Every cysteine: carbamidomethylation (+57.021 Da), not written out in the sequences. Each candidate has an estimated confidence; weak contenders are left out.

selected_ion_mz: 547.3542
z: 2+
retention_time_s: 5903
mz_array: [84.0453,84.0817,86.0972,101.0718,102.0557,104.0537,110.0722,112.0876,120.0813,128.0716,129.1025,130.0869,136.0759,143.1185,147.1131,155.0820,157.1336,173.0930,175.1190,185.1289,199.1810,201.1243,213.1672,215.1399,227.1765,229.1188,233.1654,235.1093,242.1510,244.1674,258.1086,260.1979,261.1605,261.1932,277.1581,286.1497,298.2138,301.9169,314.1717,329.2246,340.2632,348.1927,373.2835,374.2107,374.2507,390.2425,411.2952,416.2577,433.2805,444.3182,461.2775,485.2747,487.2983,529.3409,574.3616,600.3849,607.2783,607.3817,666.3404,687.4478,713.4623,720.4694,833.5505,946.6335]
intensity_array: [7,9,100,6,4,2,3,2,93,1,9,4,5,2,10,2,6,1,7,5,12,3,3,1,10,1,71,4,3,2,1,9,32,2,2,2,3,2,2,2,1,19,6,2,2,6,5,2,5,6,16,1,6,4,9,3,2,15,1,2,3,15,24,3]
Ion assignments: 147.1131 (y1 +K), 260.1979 (y2 +L), 373.2835 (y3 +L), 444.3182 (y4 +A), 607.3817 (y5 +Y), 720.4694 (y6 +L), 833.5505 (y7 +L), 946.6335 (y8 +L), 261.1605 (b2 +FL), 374.2507 (b3 +L), 129.1025 (y1-18), 130.0869 (y1-17), 233.1654 (a2), 157.1336 (AL-28 internal), 185.1289 (AL internal), 199.1810 (LL-28 internal), 227.1765 (LL internal), 235.1093 (YA internal), 298.2138 (ALL internal), 340.2632 (LLL internal), 348.1927 (LYA internal), 390.2425 (LLY internal), 461.2775 (LLYA internal), 84.0817 (Imm-K-17), 86.0972 (Imm-L/I), 120.0813 (Imm-F), 136.0759 (Imm-Y)
Leading candidate: FLLLYALLK
ID confidence: confident
Other possibilities: -
PTMs: none | Precursor error: -0.8 ppm | Matched intensity: 82% | Bonds covered: 8 of 8 | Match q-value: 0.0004 | Organism: Homo sapiens | Stretches of unproven order: none

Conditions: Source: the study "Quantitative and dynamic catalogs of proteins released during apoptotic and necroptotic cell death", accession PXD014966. The material is from Homo sapiens. Recorded for this sample: treatment: vehicle (DMSO); time: 7 h; method: label-free. For digestion, trypsin was used. How were the ions fragmented? By HCD.